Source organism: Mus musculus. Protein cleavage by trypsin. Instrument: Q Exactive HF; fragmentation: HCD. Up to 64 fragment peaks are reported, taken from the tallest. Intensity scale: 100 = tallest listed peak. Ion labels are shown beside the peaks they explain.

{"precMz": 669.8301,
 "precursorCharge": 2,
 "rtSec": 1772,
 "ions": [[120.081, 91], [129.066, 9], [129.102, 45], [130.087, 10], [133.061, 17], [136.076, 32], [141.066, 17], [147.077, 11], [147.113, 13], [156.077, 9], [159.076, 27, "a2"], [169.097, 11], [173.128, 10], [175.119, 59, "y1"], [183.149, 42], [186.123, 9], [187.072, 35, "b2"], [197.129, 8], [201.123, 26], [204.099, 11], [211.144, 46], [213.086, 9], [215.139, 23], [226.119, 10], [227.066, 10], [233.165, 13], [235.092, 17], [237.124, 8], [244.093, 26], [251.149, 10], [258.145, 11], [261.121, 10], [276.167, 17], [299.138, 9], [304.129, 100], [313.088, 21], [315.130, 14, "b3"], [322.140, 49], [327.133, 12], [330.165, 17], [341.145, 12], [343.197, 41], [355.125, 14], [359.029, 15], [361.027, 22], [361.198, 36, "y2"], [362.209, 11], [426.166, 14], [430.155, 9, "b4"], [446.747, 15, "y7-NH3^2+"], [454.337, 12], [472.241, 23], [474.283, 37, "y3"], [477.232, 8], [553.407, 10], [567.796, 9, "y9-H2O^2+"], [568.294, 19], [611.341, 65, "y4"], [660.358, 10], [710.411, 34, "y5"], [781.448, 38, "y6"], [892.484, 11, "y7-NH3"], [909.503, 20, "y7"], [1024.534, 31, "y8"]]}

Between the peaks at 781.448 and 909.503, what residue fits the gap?
The step is 128.055; glutamine (Q) has residue mass 128.059 and matches it.

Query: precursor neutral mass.
The calculation (m/z − 1.00728) × 2 returns 1337.646 Da.

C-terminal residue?
That is arginine (R).

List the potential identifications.
GEQDQAVHLWR (99%)

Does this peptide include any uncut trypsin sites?
No missed sites.

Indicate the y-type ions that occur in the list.
y1, y2, y3, y4, y5, y6, y7 and y8.

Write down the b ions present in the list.
b2, b3 and b4.

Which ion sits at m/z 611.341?
m/z 611.341 represents y4, namely the last 4 residues (HLWR), charge 1+.